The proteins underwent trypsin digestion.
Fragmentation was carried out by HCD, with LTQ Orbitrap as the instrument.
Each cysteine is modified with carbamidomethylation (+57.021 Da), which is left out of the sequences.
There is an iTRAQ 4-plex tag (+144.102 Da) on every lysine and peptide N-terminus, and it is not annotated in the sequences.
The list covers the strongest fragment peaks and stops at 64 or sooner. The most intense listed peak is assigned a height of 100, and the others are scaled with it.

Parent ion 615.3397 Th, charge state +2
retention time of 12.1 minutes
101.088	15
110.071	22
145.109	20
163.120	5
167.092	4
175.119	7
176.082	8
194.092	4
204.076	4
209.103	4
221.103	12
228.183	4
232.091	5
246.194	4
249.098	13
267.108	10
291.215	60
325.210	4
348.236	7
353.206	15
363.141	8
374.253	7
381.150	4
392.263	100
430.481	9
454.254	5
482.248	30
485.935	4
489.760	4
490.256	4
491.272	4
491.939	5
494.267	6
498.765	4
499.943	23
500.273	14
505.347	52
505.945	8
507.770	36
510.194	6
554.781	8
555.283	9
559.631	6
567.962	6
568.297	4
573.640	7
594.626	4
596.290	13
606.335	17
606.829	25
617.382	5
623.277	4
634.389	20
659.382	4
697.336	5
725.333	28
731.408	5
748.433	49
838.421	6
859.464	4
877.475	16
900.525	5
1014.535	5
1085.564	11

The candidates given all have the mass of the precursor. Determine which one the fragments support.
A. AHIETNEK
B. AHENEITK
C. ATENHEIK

The peptide is AHENEITK (B).

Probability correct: 0.99
Explained peaks:
ion	m/z
y1	291.215
y2	392.263
y3	505.347
y4	634.389
y5	748.433
y6	877.475
y7	1014.535
y7^2	507.770
b2	353.206
b3	482.248
b4	596.290
b5	725.333
b6	838.421
y2-H2O	374.253
y5-NH3	731.408
y6-H2O	859.464
y7-H2O^2	498.765
a2	325.210
a3	454.254
a4	568.297
a5	697.336
precursor-H2O^2	606.335
precursor-NH3^2	606.829
internal HE-H2O	249.098
internal HE	267.108
internal HEN-H2O	363.141
internal HEN	381.150
internal HENE	510.194
H immonium	110.071
tag ion	145.109